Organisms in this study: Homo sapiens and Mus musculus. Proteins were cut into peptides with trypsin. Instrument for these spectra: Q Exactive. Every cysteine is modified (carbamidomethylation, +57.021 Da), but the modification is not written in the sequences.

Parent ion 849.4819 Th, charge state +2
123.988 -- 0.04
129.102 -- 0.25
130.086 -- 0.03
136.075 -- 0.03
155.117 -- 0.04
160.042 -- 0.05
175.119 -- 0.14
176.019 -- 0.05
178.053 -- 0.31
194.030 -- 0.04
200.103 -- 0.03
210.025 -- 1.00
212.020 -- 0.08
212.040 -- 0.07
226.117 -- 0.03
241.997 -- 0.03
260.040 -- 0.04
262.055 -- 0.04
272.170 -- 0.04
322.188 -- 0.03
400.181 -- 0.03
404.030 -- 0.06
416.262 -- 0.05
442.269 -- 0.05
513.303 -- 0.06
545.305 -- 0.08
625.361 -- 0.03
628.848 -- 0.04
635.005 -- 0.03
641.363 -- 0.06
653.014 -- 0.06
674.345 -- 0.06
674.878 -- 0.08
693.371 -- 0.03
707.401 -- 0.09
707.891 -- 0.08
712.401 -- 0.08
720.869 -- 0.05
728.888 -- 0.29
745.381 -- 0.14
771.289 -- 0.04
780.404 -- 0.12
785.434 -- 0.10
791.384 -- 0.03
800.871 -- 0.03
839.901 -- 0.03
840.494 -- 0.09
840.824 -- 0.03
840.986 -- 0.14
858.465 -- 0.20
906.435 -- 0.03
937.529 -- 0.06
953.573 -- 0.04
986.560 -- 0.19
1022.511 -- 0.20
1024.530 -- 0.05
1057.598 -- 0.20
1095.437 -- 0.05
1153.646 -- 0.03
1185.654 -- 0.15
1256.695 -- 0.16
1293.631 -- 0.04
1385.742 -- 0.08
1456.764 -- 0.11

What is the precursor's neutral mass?
First m/z − 1.00728, then × 2: 1696.949 Da.

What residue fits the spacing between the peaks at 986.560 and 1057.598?
The interval measures 71.038 and matches alanine (A), residue mass 71.037.

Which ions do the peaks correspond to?
175.119: y1+
416.262: y3+
545.305: y4+
674.345: y5+
745.381: y6+
858.465: y7+
986.560: y8+
1057.598: y9+
1185.654: y10+
1256.695: y11+
628.848: y11++
1385.742: y12+
693.371: y12++
1456.764: y13+
728.888: y13++
785.434: y14++
442.269: b4+
513.303: b5+
641.363: b6+
712.401: b7+
840.494: b8+
953.573: b9+
1153.646: b11+
200.103: int(AQ)
400.181: int(AEAQ)

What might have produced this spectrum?
1) KIAEAQAKLAEEQLR [99%]

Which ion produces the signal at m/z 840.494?
m/z 840.494 = b8+; the first 8 residues (KIAEAQAK), charge 1+.

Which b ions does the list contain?
b4, b5, b6, b7, b8, b9 and b11.

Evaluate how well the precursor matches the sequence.
The m/z should be 849.4809 in theory, so the error is +1.2 ppm.